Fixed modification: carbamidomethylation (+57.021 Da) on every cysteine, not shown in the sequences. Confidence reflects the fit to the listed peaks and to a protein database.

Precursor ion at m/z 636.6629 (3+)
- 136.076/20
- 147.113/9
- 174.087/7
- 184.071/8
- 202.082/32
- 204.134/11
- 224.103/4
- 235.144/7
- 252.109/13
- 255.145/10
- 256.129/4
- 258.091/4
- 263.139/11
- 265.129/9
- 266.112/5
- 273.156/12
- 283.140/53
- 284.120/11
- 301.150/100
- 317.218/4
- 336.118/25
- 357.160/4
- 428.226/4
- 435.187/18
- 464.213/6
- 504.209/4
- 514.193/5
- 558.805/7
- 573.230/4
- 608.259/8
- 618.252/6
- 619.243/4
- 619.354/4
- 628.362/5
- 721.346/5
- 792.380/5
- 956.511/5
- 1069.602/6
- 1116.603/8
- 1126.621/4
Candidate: HNPCVLAPTTAHVSLYK, 0.90
Modified residues: only the fixed ones | Elemental formula: C85H134N24O24S | Calculated mass: 1906.9724 Da | Error: -2.9 ppm | Explained intensity: 16% | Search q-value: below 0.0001 | Measured neutral mass: 1906.967 Da | Order not fixed by the main ion series: H1-N2, P3-V5, P8-Y16
Ion assignments:
ion	m/z
Y immonium	136.08
y1	147.11
b2	252.11
y10++	558.81
b5	608.26
b6	721.35
b7	792.38
y10	1116.60
Likely interfering peptide: GRVDIINSTLGK (2+, m/z 636.87): y2 204.13, y3 317.22, b4 428.23, b9 956.51, b10 1069.60, b11 1126.62

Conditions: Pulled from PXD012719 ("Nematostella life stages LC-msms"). The sample originates from Nematostella vectensis. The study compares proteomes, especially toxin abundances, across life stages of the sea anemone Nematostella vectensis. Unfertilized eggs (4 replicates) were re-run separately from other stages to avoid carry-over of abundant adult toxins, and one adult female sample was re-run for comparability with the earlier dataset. The protease used was trypsin. MS2 spectra: HCD, acquired on Q Exactive.